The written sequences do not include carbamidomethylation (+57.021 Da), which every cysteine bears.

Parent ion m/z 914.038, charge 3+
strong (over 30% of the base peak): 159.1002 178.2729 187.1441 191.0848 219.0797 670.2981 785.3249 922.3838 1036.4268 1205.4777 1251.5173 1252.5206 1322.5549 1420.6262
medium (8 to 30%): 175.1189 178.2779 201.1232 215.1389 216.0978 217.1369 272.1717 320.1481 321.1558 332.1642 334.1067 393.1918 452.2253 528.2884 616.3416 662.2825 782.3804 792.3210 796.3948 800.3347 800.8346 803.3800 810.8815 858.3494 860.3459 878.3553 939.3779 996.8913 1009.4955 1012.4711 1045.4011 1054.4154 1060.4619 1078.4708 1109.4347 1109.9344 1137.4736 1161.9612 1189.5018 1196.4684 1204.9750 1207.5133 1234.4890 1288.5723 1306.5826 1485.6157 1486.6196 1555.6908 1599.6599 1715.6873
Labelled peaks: 191.0848 a2 | 670.2981 y6 | 219.0797 b2 | 785.3249 y7 | 1322.5549 y12 | 922.3838 y8 | 1252.5206 y22-H2O^2 | 1205.4777 y21^2+i | 1251.5173 y11 | 1036.4268 y9 | 175.1189 y1 | 1109.9344 y19-NH3^2+i | 332.1642 b3 | 1137.4736 y10 | 800.8346 y14^2+i | 939.3779 y16^2 | 1486.6196 y13+i | 1485.6157 y13 | 996.8913 y17^2 | 1599.6599 y14 | 201.1232 internal IS | 1204.9750 y21^2 | 800.3347 y14^2 | 393.1918 y3 | 1196.4684 y21-NH3^2 | 1045.4011 y18-NH3^2 | 1234.4890 y11-NH3 | 216.0978 internal SQ | 1109.4347 y19-NH3^2
First choice: SMISSQNDYDNYANTNHDGGYSMR
Confidence in the match: 99%
Other candidates: none in contention
Molecular formula: C111H162N34O44S2
Bond coverage: 15 of 23
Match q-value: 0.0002
Species: Saccharomyces cerevisiae
Order taken from the database: S1-M2, S4-N7, Y9-D10, G19-Y21, S22-M23

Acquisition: The biological source of the sample is Saccharomyces cerevisiae. The sample: run type: fraction series; material: purified MCM2-7 double hexamer-Sld3/Sld7 protein complex; treatment: BS3 crosslinking; dose: 5 mM BS3; extract: tryptic peptides, size exclusion enriched crosslinked peptides; fraction: SEC fraction 10. The peptides come from proteins digested with trypsin. Mass spectrometer: Orbitrap Fusion Lumos.